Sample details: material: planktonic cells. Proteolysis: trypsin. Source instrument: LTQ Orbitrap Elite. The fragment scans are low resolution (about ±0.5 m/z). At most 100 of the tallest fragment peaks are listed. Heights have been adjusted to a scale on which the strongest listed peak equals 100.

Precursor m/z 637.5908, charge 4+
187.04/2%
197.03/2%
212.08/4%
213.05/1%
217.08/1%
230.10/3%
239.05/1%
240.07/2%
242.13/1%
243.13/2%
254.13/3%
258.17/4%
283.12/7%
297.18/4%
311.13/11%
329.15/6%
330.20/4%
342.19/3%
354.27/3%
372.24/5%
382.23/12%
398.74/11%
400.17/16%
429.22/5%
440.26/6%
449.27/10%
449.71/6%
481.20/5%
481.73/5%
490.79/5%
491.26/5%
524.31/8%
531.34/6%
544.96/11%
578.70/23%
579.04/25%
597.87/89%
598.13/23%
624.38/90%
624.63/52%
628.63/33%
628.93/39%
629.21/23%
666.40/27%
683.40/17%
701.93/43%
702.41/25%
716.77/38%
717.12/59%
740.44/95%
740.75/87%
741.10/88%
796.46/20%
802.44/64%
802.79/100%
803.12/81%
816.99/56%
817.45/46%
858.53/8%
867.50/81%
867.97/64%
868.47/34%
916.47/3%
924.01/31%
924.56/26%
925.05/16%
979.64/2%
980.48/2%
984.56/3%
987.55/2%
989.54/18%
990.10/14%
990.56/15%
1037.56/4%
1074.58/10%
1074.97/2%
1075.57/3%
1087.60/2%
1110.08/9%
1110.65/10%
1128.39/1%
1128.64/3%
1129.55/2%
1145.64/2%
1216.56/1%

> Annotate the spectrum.
m/z 212.08: b3-H2O
m/z 230.10: b3
m/z 311.13: b4-H2O
m/z 329.15: b4
m/z 372.24: a5
m/z 382.23: b5-H2O
m/z 400.17: b5
m/z 579.04: y15 3+
m/z 666.40: y11 2+
m/z 683.40: b8-H2O
m/z 701.93: y12 2+
m/z 717.12: y19 3+
m/z 740.44: y20 3+
m/z 796.46: b9-H2O
m/z 802.79: y22 3+
m/z 816.99: y14 2+
m/z 858.53: y15-H2O 2+
m/z 867.50: y15 2+
m/z 924.01: y16 2+
m/z 980.48: y17-H2O 2+
m/z 989.54: y17 2+
m/z 1074.58: y19 2+
m/z 1087.60: y9
m/z 1110.08: y20 2+
m/z 1145.64: b12
m/z 1216.56: b13

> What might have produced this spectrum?
AASVAGLMITTEAMITELPKKEDK
Chance of being right: 99%

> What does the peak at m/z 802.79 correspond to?
At m/z 802.79 the ion is y22 3+, which denotes the last 22 residues (SVAGLMITTEAMITELPKKEDK), charge 3+.

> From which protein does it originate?
Chaperonin GroEL (groEL, A0A1E7YW66), residues 507 to 530.

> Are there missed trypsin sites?
Count: 2. Location: after K20 and K21.

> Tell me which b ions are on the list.
b3, b4, b5, b12 and b13.